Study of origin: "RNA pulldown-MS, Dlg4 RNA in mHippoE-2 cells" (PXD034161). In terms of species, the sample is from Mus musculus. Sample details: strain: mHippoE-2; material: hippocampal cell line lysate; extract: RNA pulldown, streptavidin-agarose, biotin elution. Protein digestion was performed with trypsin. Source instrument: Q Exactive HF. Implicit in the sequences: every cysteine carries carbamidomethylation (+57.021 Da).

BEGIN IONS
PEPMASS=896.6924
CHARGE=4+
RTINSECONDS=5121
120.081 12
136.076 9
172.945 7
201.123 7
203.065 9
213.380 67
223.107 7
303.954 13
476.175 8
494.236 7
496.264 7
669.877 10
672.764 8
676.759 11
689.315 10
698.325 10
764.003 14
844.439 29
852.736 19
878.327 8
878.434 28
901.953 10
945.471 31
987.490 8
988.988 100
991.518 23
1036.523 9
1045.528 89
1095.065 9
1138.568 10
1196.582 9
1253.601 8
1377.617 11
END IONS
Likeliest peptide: SYSRPSSIISDDSVLSSDSFDLLELQENRPAR
Confidence: 0.90
Other contenders: -
Modifications: none
Elemental formula: C152H243N43O57
Calculated monoisotopic mass: 3582.7438 Da
Share of listed intensity explained: 72%
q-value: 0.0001
Protein match: NUAK family SNF1-like kinase 1 (Nuak1, Q641K5)
Residues: 565-596
Taxon: Mus musculus
Residues whose order the peaks leave open: S1-R4, P5-I8, S19-D21, L22-R32
Peak identities:
988.988 → y17 2+
1045.528 → y18 2+
945.471 → y16 2+
844.439 → y14 2+
878.434 → b8
991.518 → b9
120.081 → imm. F
1377.617 → b13-H2O
669.877 → y11 2+
1138.568 → y20 2+
901.953 → y15 2+
689.315 → b13-H2O 2+
698.325 → b13 2+
1095.065 → y19 2+
136.076 → imm. Y
1036.523 → y18-H2O 2+
203.065 → internal SD
1253.601 → y22 2+
201.123 → internal SI
494.236 → b4
496.264 → b9 2+
223.107 → a2